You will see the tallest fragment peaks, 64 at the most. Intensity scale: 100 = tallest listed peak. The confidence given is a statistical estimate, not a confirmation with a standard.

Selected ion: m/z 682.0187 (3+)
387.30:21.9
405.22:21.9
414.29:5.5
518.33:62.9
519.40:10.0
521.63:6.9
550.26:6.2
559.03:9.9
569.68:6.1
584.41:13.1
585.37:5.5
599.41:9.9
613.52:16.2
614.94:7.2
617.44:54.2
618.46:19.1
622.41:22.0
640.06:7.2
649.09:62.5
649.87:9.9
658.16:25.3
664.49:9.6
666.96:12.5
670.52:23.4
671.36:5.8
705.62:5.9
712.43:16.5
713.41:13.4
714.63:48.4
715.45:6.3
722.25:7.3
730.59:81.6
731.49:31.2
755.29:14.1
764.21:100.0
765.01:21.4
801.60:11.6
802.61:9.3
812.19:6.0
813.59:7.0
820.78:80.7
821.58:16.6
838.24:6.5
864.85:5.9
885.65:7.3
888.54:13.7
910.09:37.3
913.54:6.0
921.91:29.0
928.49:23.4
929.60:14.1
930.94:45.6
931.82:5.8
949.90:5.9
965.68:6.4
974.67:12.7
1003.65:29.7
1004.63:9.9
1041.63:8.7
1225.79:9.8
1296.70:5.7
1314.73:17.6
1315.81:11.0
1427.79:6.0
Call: AINDGLQTDIDSALVIEEK (99%)
Bonds covered: 13 of 18 | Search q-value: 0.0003 | Taxon: Butyrivibrio fibrisolvens
Peak identities: 387.30 is y(3)-H2O, 405.22 is y(3), 414.29 is b(4), 518.33 is y(4), 519.40 is y(4)+i, 521.63 is b(10)^2, 559.03 is y(10)^2, 584.41 is b(6), 585.37 is b(6)+i, 599.41 is y(5)-H2O, 613.52 is b(12)-H2O^2, 617.44 is y(5), 618.46 is y(5)+i, 622.41 is b(12)^2, 649.09 is b(13)-H2O^2, 658.16 is b(13)^2 or y(12)-H2O^2, 666.96 is y(12)^2, 705.62 is b(14)-H2O^2, 712.43 is b(7), 714.63 is b(14)^2, 730.59 is y(6), 731.49 is y(6)+i, 764.21 is b(15)^2, 801.60 is y(7), 813.59 is b(8), 820.78 is b(16)^2, 888.54 is y(8), 928.49 is b(9), 929.60 is b(9)+i, 930.94 is y(17)^2, 1003.65 is y(9), 1004.63 is y(9)+i, 1041.63 is b(10), 1296.70 is b(13)-H2O, 1314.73 is b(13), 1315.81 is b(13)+i, 1427.79 is b(14)

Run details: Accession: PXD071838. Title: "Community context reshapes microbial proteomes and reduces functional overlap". The sample was digested using trypsin. Fragmentation method: CID. The fragment scans are low resolution (about ±0.5 m/z).